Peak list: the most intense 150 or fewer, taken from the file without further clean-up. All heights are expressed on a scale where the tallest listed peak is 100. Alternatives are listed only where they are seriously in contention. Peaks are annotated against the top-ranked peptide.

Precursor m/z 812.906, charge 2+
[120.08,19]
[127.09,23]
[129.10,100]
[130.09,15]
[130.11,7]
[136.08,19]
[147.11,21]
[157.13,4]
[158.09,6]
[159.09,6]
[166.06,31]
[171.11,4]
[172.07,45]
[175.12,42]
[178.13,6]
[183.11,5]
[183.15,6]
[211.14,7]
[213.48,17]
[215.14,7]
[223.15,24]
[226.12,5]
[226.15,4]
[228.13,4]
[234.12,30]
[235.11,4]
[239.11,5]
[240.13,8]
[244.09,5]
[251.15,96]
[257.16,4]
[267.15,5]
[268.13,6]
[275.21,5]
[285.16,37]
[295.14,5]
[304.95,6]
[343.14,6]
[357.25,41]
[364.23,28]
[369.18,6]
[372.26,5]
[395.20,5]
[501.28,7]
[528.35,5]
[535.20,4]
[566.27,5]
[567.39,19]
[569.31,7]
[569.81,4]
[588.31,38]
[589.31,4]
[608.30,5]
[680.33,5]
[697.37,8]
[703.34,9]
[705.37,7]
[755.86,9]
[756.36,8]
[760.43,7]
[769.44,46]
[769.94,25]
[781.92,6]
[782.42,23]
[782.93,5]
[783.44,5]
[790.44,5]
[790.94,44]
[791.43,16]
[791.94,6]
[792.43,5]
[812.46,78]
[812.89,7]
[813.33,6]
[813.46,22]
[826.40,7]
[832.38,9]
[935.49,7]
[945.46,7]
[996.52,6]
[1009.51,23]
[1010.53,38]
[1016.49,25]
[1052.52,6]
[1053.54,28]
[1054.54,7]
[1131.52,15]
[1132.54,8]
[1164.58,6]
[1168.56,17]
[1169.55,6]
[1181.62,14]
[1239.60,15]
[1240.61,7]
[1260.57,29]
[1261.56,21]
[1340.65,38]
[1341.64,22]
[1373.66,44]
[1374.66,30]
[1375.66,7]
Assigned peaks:
y(1) +K 147.11
y(2) +K 275.21
y(4) +MY 569.31
y(5) +Q 697.37
y(6) +E 826.40
y(8) +NL 1053.54
y(9) +D 1168.56
y(10) +A 1239.60
y(11) +T 1340.65
b(2) +NG 172.07
b(3) +I 285.16
y(1)-H2O 129.10
y(1)-NH3 130.09
b(3)-H2O 267.15
b(3)-NH3 268.13
b(4)-NH3 369.18
a(3) 257.16
immonium Y 136.08
y(1)-H2O 13C 130.11
y(8) 13C 1054.54
y(10) 13C 1240.61
Best candidate: NGITADNLEQMYKK
Est. probability: 99%
PTMs: none; Explained intensity: 25%; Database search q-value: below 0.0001; Source protein: Large ribosomal subunit protein uL18 (DPMN_151457, A0A9D4J6Z2); Location: 229-242; Residues the ladder does not order: N1-G2, N7-L8, M11-Y12

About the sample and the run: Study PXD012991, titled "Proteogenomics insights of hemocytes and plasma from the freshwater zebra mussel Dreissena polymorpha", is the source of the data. Biological source: Dreissena polymorpha. The protease used was trypsin. Measurements were performed with Q Exactive as the instrument.